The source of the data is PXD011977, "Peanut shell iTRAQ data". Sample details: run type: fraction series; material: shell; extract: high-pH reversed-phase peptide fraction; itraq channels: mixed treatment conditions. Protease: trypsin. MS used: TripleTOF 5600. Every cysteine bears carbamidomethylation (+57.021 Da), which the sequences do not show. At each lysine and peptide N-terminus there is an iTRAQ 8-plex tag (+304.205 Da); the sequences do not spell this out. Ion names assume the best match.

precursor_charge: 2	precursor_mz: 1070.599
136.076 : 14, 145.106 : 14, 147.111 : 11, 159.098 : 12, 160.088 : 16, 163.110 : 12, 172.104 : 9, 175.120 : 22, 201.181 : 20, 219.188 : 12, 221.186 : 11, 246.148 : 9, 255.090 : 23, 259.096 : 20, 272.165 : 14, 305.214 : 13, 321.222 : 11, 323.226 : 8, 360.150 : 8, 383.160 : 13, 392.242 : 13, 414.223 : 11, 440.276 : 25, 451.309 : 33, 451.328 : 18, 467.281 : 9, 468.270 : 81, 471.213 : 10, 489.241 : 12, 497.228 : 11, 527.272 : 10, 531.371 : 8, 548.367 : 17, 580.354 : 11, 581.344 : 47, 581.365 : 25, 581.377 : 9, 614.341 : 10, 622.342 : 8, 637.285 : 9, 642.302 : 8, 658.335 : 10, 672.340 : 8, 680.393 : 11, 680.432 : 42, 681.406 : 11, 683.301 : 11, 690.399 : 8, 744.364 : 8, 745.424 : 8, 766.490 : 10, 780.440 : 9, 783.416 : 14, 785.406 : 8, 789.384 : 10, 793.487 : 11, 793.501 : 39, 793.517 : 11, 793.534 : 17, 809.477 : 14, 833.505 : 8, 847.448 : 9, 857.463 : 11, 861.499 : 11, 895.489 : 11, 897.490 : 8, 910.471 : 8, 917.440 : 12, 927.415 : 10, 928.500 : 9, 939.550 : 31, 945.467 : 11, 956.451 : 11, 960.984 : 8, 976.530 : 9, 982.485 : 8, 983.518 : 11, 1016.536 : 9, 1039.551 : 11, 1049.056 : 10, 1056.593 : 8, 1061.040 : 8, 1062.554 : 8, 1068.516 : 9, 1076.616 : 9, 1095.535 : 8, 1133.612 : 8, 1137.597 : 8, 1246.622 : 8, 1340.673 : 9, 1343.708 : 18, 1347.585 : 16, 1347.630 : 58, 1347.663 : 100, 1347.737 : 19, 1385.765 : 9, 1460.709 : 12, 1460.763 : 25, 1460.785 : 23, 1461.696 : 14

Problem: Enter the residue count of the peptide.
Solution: It has 14 residues.

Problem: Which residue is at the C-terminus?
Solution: Arginine (R).

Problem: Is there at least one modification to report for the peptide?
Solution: No, there is none to report.

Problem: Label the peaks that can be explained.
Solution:
mz,ion
136.08,imm Y
175.12,y1+
305.21,tag ion
440.28,a1+
468.27,b1+
471.21,internal WFH
581.37,b2+
680.43,b3+
745.42,b9++
793.52,b4+
917.44,y7+
983.52,b13++
1347.66,y10+
1460.71,y11+

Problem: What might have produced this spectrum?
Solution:
- YLVLPWFHEFTVER (99%)